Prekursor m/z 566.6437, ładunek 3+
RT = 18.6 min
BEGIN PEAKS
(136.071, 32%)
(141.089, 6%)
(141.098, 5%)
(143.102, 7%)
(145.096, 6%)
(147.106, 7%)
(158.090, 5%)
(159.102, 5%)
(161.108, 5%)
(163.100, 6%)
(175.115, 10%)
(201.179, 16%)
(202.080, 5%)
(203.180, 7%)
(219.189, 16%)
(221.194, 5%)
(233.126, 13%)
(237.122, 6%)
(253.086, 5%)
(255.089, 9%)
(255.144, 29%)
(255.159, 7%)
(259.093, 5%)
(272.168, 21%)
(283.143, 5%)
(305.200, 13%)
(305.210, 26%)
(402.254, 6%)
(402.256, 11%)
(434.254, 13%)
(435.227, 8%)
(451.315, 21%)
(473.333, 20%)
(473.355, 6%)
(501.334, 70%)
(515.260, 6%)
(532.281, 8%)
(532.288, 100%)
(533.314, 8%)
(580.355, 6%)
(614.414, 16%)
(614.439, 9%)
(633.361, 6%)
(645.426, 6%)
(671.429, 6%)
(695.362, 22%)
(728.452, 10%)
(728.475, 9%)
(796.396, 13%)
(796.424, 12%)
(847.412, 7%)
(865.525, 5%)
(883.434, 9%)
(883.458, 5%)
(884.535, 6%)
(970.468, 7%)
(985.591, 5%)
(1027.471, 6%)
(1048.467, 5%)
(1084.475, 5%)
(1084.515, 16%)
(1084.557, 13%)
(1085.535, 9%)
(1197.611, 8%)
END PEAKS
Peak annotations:
| m/z | ion |
|---|---|
| 272.168 | y2 +PR |
| 435.227 | y3 +Y |
| 532.288 | y4 +P |
| 695.362 | y5 +Y |
| 796.396 | y6 +T |
| 883.434 | y7 +S |
| 970.468 | y8 +S |
| 1027.471 | y9 +G |
| 1084.515 | y10 +G |
| 1197.611 | y11 +L |
| 501.334 | b2 +(itraq8)-PV |
| 614.414 | b3 +L |
| 671.429 | b4 +G |
| 728.452 | b5 +G |
| 158.090 | y1-17 |
| 255.144 | y2-17 |
| 515.260 | y4-17 |
| 473.333 | a2 |
| 202.080 | int(GGS) |
| 305.210 | tag ion |
Potential peptides:
  (itraq8)-PVLGGSSTYPYPR | 99%
Modifications: an iTRAQ 8-plex tag on the N-terminus | Elemental formula: C71[13C]7H120N19[15N]O22 | Theoretical neutral mass: 1696.9091 Da | Precursor mass error: +0.1 ppm | Backbone bonds with an ion: 10 of 12 | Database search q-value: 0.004 | Precursor neutral mass: 1696.909 Da

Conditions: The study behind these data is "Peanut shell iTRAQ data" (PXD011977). The sample was sourced from Arachis hypogaea. Sample details: run type: fraction series; material: shell; extract: high-pH reversed-phase peptide fraction; itraq channels: mixed treatment conditions. Digested with trypsin. Spectra from TripleTOF 5600.